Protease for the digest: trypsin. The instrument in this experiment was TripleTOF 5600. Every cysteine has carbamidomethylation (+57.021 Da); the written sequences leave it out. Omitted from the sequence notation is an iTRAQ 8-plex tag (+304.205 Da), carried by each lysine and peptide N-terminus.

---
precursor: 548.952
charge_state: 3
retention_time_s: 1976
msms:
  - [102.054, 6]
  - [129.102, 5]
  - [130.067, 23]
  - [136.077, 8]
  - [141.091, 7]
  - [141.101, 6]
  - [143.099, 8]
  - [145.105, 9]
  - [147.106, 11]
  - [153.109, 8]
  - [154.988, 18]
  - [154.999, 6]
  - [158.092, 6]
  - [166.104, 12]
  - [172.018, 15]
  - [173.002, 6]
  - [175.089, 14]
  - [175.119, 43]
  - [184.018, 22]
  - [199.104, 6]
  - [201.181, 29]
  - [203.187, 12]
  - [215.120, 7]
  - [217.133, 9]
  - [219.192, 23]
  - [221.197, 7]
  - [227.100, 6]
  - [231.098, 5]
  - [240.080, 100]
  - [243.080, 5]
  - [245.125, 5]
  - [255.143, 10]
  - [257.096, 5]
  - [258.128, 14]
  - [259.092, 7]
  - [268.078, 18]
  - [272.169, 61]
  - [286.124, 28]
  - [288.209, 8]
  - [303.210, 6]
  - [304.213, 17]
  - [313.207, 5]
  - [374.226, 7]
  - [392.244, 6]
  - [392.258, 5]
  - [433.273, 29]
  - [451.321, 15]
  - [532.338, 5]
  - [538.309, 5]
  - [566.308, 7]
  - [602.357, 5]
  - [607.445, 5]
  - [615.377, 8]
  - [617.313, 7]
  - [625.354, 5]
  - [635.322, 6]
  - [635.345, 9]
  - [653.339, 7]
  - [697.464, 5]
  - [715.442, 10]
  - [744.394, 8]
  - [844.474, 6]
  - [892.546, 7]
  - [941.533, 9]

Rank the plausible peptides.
{"SSSSFTPFIDPR": 0.99}

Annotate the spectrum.
y1-NH3 at 158.092, y1 at 175.119, y2-NH3 at 255.143, y2 at 272.169, b1 at 392.244, a3 at 538.309, b3 at 566.308, b4-H2O at 635.322, b4 at 653.339, y6 at 744.394

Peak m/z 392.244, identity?
m/z 392.244 = b1; the first residue (S), charge 1+.